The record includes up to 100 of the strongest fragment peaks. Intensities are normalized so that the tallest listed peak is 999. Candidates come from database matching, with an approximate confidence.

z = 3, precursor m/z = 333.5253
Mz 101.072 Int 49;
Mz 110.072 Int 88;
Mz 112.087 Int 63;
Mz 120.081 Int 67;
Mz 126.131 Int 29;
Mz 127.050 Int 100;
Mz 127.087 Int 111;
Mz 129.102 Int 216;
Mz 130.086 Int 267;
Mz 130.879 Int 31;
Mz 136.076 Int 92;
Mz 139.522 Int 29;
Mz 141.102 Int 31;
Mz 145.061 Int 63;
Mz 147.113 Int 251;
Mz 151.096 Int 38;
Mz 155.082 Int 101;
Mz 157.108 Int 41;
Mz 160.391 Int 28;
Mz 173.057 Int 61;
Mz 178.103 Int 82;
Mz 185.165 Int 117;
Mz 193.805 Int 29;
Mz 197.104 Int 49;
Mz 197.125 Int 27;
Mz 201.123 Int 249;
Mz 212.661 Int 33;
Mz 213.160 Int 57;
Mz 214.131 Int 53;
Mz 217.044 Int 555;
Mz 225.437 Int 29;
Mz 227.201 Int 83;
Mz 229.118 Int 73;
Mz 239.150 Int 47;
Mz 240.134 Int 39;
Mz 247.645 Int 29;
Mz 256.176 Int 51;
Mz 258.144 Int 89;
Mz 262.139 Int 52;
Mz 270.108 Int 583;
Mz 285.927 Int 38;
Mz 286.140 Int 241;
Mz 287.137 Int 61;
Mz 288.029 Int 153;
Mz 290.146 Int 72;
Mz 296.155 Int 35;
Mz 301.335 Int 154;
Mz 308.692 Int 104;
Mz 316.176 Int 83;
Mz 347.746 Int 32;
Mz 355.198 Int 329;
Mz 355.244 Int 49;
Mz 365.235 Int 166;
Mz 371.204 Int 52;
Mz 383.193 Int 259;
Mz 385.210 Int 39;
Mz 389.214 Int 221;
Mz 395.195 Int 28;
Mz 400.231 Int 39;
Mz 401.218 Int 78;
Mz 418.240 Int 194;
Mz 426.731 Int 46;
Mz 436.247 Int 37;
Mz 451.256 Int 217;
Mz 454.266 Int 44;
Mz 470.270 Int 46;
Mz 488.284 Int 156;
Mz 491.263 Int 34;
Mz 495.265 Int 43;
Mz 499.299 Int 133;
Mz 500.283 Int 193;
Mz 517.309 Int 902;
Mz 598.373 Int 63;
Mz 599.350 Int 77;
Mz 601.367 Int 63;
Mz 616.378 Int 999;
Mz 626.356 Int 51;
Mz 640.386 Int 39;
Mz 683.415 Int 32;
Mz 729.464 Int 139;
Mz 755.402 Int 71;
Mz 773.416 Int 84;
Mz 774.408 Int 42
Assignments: 147.113 is y_1+ +K, 262.139 is y_2+ +D, 418.240 is y_3+ +R, 517.309 is y_4+ +V, 616.378 is y_5+ +V, 308.692 is y_5++, 729.464 is y_6+ +I, 365.235 is y_6++, 451.256 is y_8++ +GD, 155.082 is b_2+ +PG, 270.108 is b_3+ +D, 383.193 is b_4+ +I, 426.731 is b_8++, 129.102 is y_1-H2O+, 130.086 is y_1-NH3+, 400.231 is y_3-H2O+, 401.218 is y_3-NH3+, 499.299 is y_4-H2O+, 500.283 is y_4-NH3+, 598.373 is y_5-H2O+, 599.350 is y_5-NH3+, 127.087 is a_2+, 355.198 is a_4+, 145.061 is GD-CO internal, 173.057 is GD internal, 185.165 is IV-CO internal, 201.123 is DI-CO internal, 213.160 is IV internal, 229.118 is DI internal, 256.176 is VR internal, 286.140 is GDI internal, 355.244 is VVR internal, 371.204 is VRD internal, 385.210 is GDIV internal, 470.270 is VVRD internal, 112.087 is immonium R-NH3
Interpretation: PGDIVVRDK
Conf.: 0.99
Error: -1.6 ppm; Backbone bonds with an ion: 8 of 8; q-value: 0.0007; From protein: Leucine--tRNA ligase, cytoplasmic (Lars1, Q8BMJ2); Residues: 133-141; Precursor neutral mass: 997.554 Da; Order not fixed by the main ion series: none

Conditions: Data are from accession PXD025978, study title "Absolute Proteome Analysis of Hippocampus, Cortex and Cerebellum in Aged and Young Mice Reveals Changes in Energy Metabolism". Organism of origin: Mus musculus. Recorded for this sample: strain: C57BL/10J; extract: SDS lysate, MED FASP LysC and trypsin digest. Digested with trypsin. Mass spectrometer Q Exactive HF, fragmentation HCD.